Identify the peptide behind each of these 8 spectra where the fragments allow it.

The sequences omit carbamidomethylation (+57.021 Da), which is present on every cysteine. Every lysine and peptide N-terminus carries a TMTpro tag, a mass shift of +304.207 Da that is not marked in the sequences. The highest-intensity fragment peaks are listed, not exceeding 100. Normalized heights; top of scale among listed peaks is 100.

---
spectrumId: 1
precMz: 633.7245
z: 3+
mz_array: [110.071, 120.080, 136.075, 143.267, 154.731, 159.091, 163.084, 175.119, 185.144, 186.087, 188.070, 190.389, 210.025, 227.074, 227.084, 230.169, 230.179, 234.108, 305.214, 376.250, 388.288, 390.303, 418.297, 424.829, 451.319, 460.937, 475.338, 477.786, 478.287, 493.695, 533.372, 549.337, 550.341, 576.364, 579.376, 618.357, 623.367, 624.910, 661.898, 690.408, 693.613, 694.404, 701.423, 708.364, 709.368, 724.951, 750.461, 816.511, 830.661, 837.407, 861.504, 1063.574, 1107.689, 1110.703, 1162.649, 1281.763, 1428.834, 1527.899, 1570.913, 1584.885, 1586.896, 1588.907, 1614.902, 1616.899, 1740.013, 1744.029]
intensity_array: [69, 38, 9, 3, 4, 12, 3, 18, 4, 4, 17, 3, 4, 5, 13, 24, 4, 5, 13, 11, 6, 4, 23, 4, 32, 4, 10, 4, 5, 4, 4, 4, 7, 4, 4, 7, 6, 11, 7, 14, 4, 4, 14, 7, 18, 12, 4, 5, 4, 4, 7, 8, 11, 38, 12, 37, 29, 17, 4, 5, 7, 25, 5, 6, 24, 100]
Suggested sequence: KVLLEGAELYR (probable, 90%)
Calculated mass: 1898.1486 Da
Backbone bonds with an ion: 8 of 10
Marked peaks: 136.075: immonium Y; 175.119: y1; 305.214: intact tag; 475.338: b3++; 624.910: b6++; 708.364: y6; 724.951: b8++; 837.407: y7; 1063.574: y9; 1162.649: y10

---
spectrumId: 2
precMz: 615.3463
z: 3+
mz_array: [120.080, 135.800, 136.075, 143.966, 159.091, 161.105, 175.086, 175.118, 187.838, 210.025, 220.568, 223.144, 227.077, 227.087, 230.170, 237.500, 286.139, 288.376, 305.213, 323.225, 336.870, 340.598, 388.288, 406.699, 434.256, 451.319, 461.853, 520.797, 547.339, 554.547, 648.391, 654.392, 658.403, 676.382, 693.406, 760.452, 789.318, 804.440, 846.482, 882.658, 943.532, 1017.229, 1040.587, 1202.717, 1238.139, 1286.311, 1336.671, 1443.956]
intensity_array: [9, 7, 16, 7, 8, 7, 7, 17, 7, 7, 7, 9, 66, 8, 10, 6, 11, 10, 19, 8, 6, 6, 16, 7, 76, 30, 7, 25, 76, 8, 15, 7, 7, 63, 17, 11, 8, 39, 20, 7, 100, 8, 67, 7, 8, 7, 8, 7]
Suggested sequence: ELEQPPSTWALLR (secure, 99%)
Calculated mass: 1843.0164 Da
Backbone bonds with an ion: 8 of 12
Marked peaks: 159.091: immonium W; 175.118: y1; 286.139: int PST; 305.213: intact tag; 434.256: b1; 520.797: y9++; 547.339: b2; 648.391: a3; 658.403: y5; 676.382: b3; 804.440: b4; 846.482: y7; 943.532: y8; 1040.587: y9

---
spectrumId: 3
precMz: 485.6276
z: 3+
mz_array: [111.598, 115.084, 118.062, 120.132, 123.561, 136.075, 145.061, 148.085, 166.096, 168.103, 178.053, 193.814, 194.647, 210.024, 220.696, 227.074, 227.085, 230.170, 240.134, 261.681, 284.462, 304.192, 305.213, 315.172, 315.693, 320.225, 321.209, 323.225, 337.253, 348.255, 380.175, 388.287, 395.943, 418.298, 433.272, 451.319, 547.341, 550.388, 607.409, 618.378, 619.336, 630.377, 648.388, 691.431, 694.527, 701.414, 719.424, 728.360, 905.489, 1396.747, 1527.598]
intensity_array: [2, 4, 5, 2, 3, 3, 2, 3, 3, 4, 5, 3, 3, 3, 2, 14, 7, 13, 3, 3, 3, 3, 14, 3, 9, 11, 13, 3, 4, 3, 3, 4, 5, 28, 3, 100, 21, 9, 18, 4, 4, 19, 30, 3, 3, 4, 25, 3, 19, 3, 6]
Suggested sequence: IETAEGVK (secure, 98%)
Calculated mass: 1453.8637 Da
Backbone bonds with an ion: 7 of 7
Marked peaks: 305.213: intact tag; 418.298: b1; 451.319: y1; 547.341: b2; 550.388: y2; 607.409: y3; 630.377: b3-H2O; 648.388: b3; 691.431: a4; 701.414: b4-H2O; 719.424: b4; 905.489: b6

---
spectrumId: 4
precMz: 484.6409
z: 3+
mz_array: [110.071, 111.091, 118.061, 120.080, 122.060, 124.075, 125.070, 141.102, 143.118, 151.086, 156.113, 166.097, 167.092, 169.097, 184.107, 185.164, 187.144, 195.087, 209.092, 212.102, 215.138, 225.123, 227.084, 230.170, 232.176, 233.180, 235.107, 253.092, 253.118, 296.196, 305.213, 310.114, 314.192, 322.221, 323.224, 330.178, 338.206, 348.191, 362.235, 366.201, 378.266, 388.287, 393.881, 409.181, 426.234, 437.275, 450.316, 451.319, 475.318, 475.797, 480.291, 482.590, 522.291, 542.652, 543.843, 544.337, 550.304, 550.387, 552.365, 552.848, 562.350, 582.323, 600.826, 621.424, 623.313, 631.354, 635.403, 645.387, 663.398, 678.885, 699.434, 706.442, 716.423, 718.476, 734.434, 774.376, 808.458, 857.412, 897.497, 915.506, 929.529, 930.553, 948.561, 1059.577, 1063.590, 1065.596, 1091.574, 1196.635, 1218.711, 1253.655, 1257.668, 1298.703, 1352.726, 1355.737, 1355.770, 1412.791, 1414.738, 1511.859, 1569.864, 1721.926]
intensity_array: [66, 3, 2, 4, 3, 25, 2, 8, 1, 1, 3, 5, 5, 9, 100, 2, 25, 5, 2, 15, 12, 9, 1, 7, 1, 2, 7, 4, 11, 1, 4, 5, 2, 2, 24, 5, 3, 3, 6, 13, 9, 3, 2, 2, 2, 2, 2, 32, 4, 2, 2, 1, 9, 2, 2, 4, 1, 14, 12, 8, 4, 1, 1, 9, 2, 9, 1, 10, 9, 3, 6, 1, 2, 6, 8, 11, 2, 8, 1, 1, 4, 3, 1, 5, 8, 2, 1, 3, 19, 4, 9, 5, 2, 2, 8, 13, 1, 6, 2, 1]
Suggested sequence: GISTAPAVK (secure, 99%)
Calculated mass: 1450.9005 Da
Backbone bonds with an ion: 8 of 8
Marked peaks: 305.213: intact tag; 362.235: b1; 437.275: y6-NH3++; 451.319: y1; 475.318: b2; 480.291: y7-H2O++; 544.337: b3-H2O; 550.387: y2; 562.350: b3; 621.424: y3; 635.403: a4; 645.387: b4-H2O; 663.398: b4; 706.442: a5; 716.423: b5-H2O; 718.476: y4; 734.434: b5

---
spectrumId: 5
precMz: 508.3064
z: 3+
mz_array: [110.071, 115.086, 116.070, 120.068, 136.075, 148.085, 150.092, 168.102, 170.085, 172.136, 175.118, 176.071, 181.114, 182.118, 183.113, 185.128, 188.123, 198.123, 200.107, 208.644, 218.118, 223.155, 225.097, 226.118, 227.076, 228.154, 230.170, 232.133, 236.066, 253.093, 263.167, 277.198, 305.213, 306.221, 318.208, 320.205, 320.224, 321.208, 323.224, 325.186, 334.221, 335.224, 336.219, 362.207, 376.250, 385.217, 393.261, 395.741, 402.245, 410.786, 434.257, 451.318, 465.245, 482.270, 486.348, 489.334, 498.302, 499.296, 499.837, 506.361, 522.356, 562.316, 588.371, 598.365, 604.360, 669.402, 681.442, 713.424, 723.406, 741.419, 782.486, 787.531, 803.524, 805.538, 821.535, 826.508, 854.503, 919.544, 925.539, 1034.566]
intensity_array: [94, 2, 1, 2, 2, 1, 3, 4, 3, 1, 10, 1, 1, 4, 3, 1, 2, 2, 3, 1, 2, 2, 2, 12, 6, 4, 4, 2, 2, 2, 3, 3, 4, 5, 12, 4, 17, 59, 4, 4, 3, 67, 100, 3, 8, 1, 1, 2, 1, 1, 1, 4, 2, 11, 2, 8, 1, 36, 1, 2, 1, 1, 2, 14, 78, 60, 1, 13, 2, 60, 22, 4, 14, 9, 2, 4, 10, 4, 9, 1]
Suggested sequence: ALDHLAVPQVR (secure, 99%)
Calculated mass: 1521.8952 Da
Backbone bonds with an ion: 9 of 10
Marked peaks: 110.071: immonium H; 175.118: y1; 185.128: int LA; 198.123: int PQ-CO; 225.097: int DH-CO; 226.118: int PQ; 253.093: int DH; 305.213: intact tag; 325.186: int VPQ; 362.207: b4-H2O++; 376.250: b1; 385.217: y3-NH3; 402.245: y3; 482.270: y4-NH3; 489.334: b2; 499.296: y4; 598.365: y5; 604.360: b3; 669.402: y6; 713.424: a4; 723.406: b4-H2O; 741.419: b4; 782.486: y7; 826.508: a5; 854.503: b5; 919.544: y8; 925.539: b6; 1034.566: y9

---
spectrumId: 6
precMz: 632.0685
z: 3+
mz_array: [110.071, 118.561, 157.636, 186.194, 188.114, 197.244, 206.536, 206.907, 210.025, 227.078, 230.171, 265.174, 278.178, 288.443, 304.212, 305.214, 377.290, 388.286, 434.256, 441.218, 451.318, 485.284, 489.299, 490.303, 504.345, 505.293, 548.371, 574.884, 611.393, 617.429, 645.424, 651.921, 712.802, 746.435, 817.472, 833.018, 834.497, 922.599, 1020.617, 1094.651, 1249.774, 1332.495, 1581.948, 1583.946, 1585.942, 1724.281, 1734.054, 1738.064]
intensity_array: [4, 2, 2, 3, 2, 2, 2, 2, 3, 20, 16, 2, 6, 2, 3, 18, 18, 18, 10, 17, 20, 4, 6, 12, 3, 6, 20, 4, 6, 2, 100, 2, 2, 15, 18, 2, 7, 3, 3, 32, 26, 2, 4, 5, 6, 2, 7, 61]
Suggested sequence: EAQLAKPPK (secure, 98%)
Calculated mass: 1893.1869 Da
Backbone bonds with an ion: 7 of 8
Marked peaks: 305.214: intact tag; 434.256: b1; 451.318: y1; 504.345: int AK; 505.293: b2; 548.371: y2; 574.884: y5++; 617.429: int LAK; 645.424: y3; 746.435: b4; 817.472: b5; 1249.774: b6

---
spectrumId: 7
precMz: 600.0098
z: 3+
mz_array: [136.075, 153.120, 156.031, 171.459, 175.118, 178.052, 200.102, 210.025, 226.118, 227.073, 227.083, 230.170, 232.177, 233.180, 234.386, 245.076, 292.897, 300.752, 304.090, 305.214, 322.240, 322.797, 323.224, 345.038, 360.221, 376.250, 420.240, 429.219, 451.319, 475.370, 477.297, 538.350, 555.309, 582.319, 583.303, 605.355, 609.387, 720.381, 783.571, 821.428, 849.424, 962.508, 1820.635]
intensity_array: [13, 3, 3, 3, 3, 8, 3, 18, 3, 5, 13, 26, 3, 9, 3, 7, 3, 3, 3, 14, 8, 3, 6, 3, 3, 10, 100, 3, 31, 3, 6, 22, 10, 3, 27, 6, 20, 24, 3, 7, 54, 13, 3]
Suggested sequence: ATQDELVQASK (secure, 99%)
Calculated mass: 1797.0129 Da
Backbone bonds with an ion: 9 of 10
Marked peaks: 305.214: intact tag; 360.221: y4-H2O++; 376.250: b1; 451.319: y1; 477.297: b2; 538.350: y2; 605.355: b3; 609.387: y3; 720.381: b4; 821.428: a5; 849.424: b5; 962.508: b6

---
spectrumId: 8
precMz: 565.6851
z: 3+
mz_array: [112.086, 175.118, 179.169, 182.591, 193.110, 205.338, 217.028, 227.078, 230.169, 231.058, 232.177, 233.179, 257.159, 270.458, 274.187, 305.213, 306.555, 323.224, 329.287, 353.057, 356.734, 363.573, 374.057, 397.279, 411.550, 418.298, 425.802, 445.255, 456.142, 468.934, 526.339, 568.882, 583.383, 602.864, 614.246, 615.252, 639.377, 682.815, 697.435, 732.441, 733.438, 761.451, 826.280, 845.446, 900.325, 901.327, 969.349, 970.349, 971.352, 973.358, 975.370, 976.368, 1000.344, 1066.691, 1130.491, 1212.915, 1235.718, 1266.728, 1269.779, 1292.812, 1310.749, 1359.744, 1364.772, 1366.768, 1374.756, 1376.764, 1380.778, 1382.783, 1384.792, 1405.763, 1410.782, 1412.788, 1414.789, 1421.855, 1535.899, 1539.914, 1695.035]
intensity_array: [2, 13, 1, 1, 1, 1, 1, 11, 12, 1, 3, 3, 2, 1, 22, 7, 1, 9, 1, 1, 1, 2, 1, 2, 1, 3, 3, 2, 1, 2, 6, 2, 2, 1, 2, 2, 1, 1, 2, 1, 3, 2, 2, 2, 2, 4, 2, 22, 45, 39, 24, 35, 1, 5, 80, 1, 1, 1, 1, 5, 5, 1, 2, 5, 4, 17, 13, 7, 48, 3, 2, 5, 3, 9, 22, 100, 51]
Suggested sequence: LKSNIQEVR (favoured, 75%)
Marked peaks: 112.086: immonium R-NH3; 175.118: y1; 193.110: y3-H2O++; 257.159: y2-NH3; 274.187: y2; 305.213: intact tag; 418.298: b1; 425.802: b2++; 526.339: b4++; 639.377: y8++; 845.446: y7; 1292.812: b6; 1421.855: b7; 1695.035: p

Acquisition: Proteins were subjected to digestion with trypsin. The measurements were made on Orbitrap Exploris 480. Where isotope peaks gave a fragment's charge, it was converted to its singly charged m/z.